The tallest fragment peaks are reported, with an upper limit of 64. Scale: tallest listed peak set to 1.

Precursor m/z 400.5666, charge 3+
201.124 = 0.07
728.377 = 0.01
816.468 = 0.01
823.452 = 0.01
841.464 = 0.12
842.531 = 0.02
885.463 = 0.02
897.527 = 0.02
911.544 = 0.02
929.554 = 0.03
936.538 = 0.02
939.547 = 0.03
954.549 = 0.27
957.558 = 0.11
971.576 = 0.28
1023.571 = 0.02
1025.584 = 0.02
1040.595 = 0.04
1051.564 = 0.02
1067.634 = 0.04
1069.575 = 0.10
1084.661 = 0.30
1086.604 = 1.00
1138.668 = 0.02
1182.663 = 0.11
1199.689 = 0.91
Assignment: DLLRREREL
Assignment confidence: 0.90
Error: -0.2 ppm; Backbone bonds with an ion: 3 of 8; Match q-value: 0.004; Neutral mass: 1198.678 Da
Peak assignments:
a2 201.124
y6-NH3 841.464
b7 939.547
y7-NH3 954.549
y7 971.576
b8-NH3 1051.564
y8-NH3 1067.634
y8 1084.661
precursor 1199.689

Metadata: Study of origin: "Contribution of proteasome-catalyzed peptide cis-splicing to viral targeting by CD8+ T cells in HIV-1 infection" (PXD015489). In terms of species, the sample is from Homo sapiens. The study asks whether proteasome-catalyzed peptide cis-splicing generates HLA class I-bound HIV-1 epitopes on infected cells. HLA-I peptides were immunoprecipitated from HIV-1-infected and uninfected human cell lines (C8166 T cells and CD4.221 single HLA allele transfectants) and sequenced de novo by LC-MS/MS to find spliced viral peptides. Conditions of this sample: strain: C8166; material: T cell line cells; treatment: uninfected; extract: HLA class I-bound peptides (W6/32 immunoprecipitation). No protease was used to prepare these peptides. These spectra were measured on Orbitrap Fusion Lumos.